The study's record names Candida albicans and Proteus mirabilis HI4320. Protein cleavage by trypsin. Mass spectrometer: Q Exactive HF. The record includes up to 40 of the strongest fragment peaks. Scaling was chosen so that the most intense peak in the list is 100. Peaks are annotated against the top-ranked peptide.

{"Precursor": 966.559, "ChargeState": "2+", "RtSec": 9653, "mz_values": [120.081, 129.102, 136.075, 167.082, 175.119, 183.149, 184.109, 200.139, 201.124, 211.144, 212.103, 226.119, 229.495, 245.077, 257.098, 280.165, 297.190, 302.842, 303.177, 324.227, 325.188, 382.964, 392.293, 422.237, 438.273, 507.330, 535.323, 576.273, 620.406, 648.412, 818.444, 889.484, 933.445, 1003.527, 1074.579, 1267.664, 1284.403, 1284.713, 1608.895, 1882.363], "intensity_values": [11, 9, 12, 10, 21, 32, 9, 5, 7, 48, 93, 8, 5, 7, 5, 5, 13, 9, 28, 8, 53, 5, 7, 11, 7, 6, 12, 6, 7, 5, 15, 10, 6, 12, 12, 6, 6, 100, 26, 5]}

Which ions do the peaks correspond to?
y_1 +R (175.12); y_8 (818.44); y_9 +A (889.48); y_10 +N (1003.53); y_11 +A (1074.58); y_13 +PL (1284.71); y_16 +PNI (1608.90); b_2 +LP (211.14); b_3 +I (324.23); b_5 +PN (535.32); b_6 +I (648.41); y_13-NH3 (1267.66); a_2 (183.15); a_5 (507.33); internal-PN-CO (184.11); internal-PN (212.10); internal-IPN (325.19); internal-PIPN (422.24); internal-IPNI (438.27)

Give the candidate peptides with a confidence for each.
1. LPIPNIPLANAGTAMAVIR, 99%

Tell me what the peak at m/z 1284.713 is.
The signal at m/z 1284.713 corresponds to y_13, namely the last 13 residues (PLANAGTAMAVIR), charge 1+.

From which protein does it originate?
Dihydrofolate synthase/folylpolyglutamate synthase (folC, B4EZF4, Proteus mirabilis), residues 249 to 267.